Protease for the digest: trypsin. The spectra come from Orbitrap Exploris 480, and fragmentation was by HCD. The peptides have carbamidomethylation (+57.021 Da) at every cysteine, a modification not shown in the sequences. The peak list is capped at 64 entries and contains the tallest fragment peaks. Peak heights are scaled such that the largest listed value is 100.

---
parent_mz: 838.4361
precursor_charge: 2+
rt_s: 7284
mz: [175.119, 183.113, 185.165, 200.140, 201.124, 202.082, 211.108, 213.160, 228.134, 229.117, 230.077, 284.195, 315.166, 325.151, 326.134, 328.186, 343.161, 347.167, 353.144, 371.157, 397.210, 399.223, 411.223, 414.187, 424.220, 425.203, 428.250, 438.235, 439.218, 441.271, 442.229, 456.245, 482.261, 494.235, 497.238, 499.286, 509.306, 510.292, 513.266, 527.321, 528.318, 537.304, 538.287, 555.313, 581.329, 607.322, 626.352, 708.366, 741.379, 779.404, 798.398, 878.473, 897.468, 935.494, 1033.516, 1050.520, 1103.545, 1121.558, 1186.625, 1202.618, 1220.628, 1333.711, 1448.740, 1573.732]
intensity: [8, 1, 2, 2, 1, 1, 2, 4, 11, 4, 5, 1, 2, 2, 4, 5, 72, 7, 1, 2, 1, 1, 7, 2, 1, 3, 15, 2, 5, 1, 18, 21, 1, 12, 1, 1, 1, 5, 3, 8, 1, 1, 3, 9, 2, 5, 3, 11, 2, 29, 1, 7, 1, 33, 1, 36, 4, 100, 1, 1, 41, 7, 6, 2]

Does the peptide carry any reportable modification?
Nope.

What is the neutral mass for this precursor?
In daltons, 1674.858, from (m/z − 1.00728) × 2.

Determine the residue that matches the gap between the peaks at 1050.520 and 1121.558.
Taking the difference yields 71.038, in agreement with alanine (A), residue mass 71.037.

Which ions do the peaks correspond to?
y1 +R: 175.119
y3 +GD: 347.167
y4 +F: 494.235
y5 +I: 607.322
y6 +T: 708.366
y7 +A: 779.404
y8 +V: 878.473
y9 +G: 935.494
y10 +D: 1050.520
y11 +A: 1121.558
y12 +V: 1220.628
y13 +L: 1333.711
y14 +D: 1448.740
b2 +LN: 228.134
b3 +D: 343.161
b4 +L: 456.245
b5 +V: 555.313
b6 +A: 626.352
b7 +D: 741.379
b8 +G: 798.398
b9 +V: 897.468
y11-H2O: 1103.545
y12-H2O: 1202.618
b2-NH3: 211.108
b3-H2O: 325.151
b3-NH3: 326.134
b4-H2O: 438.235
b4-NH3: 439.218
b5-H2O: 537.304
b5-NH3: 538.287
a2: 200.140
a3: 315.166
a4: 428.250
a5: 527.321
LV-CO internal: 185.165
DL-CO internal: 201.124
ND-CO internal: 202.082
LV internal: 213.160
DL internal: 229.117
ND internal: 230.077
LVA internal: 284.195
DLV internal: 328.186
DLVA internal: 399.223
NDLV internal: 442.229

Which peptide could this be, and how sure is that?
1. LNDLVADGVATIFGDR | very strong

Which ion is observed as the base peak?
The ion at m/z 1121.558 is y11, corresponding to the last 11 residues (ADGVATIFGDR), charge 1+.

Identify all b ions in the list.
b2, b3, b4, b5, b6, b7, b8 and b9.

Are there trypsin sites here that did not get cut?
No missed cleavages.

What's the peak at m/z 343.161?
Identity of m/z 343.161: b3 - the first 3 residues (LND), charge 1+.